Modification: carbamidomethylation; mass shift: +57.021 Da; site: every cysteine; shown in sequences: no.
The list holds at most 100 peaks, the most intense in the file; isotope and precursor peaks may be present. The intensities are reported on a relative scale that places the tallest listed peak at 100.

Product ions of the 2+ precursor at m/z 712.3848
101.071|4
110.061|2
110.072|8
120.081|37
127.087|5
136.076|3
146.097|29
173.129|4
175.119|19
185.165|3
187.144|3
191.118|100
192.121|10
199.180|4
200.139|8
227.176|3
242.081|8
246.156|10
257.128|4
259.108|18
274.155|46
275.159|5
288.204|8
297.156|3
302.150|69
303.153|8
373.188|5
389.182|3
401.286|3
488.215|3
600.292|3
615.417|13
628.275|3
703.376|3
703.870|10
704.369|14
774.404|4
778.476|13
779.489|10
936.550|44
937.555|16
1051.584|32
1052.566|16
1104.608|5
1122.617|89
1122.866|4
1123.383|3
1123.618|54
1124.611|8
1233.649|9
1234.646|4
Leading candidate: (+26)-FQADGTYTLIIR
Chance of being right: 85%
Modified residues: an acetaldehyde adduct on the N-terminus
Theoretical neutral mass: 1422.7507 Da
Bonds covered: 8 of 11
Protein: 26S proteasome non-ATPase regulatory subunit 3 (PSMD3, O43242)
Organism: Homo sapiens
Fragment ions:
  101.07 Imm-Q
  120.08 Imm-F
  136.08 Imm-Y
  146.10 a1
  175.12 y1
  199.18 int(LI-28)
  227.18 int(LI)
  274.16 a2
  275.16 a2 13C
  288.20 y2
  302.15 b2
  303.15 b2 13C
  373.19 b3
  401.29 y3
  488.22 b4
  615.42 y5
  628.28 b6-18
  703.38 p-18(2+)
  703.87 p-17(2+)
  704.37 p-17(2+) 13C
  778.48 y6
  936.55 y8
  937.56 y8 13C
  1051.58 y9
  1104.61 y10-18
  1122.62 y10
  1123.62 y10 13C
  1233.65 y11-17
  1234.65 y11-17 13C

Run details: Sample source (organism): Homo sapiens. Enzyme: trypsin. Data were collected with HCD fragmentation on Q Exactive.